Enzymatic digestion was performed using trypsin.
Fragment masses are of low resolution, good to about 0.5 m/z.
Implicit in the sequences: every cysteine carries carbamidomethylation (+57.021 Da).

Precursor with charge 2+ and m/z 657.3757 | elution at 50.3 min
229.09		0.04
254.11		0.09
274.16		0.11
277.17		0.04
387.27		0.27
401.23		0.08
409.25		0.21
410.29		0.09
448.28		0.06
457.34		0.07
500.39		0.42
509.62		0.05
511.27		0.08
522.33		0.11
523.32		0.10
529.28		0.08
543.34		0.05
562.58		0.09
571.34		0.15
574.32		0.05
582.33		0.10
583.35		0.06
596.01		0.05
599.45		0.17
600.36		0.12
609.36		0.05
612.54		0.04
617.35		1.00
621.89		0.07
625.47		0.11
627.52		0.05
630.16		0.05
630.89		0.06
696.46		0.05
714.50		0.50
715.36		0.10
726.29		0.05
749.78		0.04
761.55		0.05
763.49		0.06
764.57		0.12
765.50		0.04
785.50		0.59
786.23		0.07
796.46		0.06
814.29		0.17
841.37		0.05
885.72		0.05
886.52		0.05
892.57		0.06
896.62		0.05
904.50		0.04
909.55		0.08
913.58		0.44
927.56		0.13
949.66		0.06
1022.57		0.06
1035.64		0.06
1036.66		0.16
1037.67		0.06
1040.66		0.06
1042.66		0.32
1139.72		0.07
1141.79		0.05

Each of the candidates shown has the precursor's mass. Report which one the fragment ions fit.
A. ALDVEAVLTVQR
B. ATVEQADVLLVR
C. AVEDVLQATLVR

Choice B (ATVEQADVLLVR).

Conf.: 99%
Annotation:
* 785.50 = y7+
* 714.50 = y6+
* 913.58 = y8+
* 500.39 = y4+
* 1042.66 = y9+
* 387.27 = y3+
* 599.45 = y5+
* 814.29 = b8+
* 571.34 = y10++
* 927.56 = b9+
* 600.36 = b6+
* 274.16 = y2+
* 715.36 = b7+
* 582.33 = b6-H2O+
* 254.11 = b3-H2O+
* 562.58 = y10-H2O++
* 511.27 = b5-H2O+
* 529.28 = b5+
* 401.23 = b4+
* 909.55 = b9-H2O+
* 621.89 = y11++
* 457.34 = y8++
* 1139.72 = b11+
* 796.46 = b8-H2O+
* 1022.57 = b10-H2O+
* 1040.66 = b10+
* 1141.79 = y10+
* 696.46 = y6-H2O+
* 896.62 = y8-NH3+